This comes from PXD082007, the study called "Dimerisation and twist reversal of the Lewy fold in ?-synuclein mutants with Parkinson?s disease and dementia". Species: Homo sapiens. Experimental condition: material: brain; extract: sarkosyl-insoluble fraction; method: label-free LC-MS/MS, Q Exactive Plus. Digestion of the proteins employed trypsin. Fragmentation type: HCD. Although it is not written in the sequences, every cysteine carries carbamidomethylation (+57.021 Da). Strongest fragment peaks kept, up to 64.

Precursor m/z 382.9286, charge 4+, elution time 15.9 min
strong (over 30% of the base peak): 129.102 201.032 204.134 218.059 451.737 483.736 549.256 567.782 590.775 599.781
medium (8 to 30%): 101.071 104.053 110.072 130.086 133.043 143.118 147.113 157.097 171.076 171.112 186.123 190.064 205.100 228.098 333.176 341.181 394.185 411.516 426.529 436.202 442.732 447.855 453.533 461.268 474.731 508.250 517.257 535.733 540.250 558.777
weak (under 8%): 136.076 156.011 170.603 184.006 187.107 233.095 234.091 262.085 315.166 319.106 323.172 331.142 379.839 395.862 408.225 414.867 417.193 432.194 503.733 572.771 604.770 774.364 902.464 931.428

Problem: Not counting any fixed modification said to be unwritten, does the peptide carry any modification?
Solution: Yes. Mods: oxidation on M7.

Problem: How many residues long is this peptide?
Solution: Number of residues: 13.

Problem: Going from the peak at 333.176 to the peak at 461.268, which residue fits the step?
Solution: For a gap of 128.092, the match is lysine (K), with residue mass 128.095.

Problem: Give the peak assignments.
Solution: 104.053 is immonium M; 129.102 is y1-H2O; 130.086 is y1-NH3; 133.043 is immonium C(cam); 143.118 is a2; 147.113 is y1; 171.112 is b2; 186.123 is y2-H2O; 187.107 is y2-NH3; 204.134 is y2; 315.166 is y3-H2O; 319.106 is int. GCT; 331.142 is b3; 333.176 is y3; 432.194 is b4; 451.737 is y8-CH4SO 2+; 453.533 is y11 3+; 461.268 is y4; 474.731 is y8-H2O 2+; 483.736 is y8 2+; 517.257 is y9-CH4SO 2+; 540.250 is y9-H2O 2+; 549.256 is y9 2+; 567.782 is y10-CH4SO 2+; 590.775 is y10-H2O 2+; 599.781 is y10 2+; 902.464 is y8-CH4SO

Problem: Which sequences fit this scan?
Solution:
  LGCTMSM[+15.9949]RDKEGK: 98%

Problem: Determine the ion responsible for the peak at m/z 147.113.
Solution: m/z 147.113 represents y1, namely the last residue (K), charge 1+.

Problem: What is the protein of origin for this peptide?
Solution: Glutamyl-tRNA(Gln) amidotransferase subunit B, mitochondrial (GATB, O75879), residues 320 to 332.

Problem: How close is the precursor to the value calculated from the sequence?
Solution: The theoretical m/z is 382.9284, which gives an error of +0.6 ppm.

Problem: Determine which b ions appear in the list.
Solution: b2, b3 and b4.